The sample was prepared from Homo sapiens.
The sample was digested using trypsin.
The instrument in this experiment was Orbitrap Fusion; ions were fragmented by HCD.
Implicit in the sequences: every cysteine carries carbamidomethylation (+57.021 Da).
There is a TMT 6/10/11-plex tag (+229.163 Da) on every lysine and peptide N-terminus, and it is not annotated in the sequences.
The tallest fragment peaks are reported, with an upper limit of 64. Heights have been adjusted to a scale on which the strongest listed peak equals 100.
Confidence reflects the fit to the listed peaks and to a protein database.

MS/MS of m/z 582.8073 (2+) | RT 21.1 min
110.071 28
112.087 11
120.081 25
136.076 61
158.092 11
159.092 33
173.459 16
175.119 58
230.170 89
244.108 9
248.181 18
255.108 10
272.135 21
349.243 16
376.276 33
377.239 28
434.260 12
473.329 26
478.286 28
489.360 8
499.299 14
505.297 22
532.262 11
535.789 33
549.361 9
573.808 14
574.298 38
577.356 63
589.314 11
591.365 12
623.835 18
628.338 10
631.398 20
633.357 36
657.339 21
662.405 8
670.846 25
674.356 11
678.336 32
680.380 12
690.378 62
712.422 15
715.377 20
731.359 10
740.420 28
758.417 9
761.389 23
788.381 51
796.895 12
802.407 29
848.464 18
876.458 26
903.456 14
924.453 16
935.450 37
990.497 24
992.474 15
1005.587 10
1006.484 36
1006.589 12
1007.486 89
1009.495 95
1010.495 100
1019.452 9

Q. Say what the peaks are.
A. y1 +R at 175.119 | y4 +GWN at 532.262 | y6 +AQ at 731.359 | y7 +G at 788.381 | b1 +F at 377.239 | b2 +G at 434.260 | b3 +A at 505.297 | b4 +Q at 633.357 | b5 +G at 690.378 | b6 +W at 876.458 | b7 +N at 990.497 | y1-NH3 at 158.092 | y2-NH3 at 272.135 | a1 at 349.243 | a6 at 848.464 | precursor-H2O++ at 573.808 | precursor-NH3++ at 574.298 | imm. R-NH3 at 112.087 | imm. F at 120.081 | imm. W at 159.092 | intact tag at 230.170

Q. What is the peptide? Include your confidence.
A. FGAQGWNR (0.99)

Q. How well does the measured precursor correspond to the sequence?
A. Calculated m/z 582.8092 implies an error of -3.3 ppm.

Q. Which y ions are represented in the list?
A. y1, y4, y6 and y7.

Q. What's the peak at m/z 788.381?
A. m/z 788.381: y7, the last 7 residues (GAQGWNR), charge 1+.

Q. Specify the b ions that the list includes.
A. b1, b2, b3, b4, b5, b6 and b7.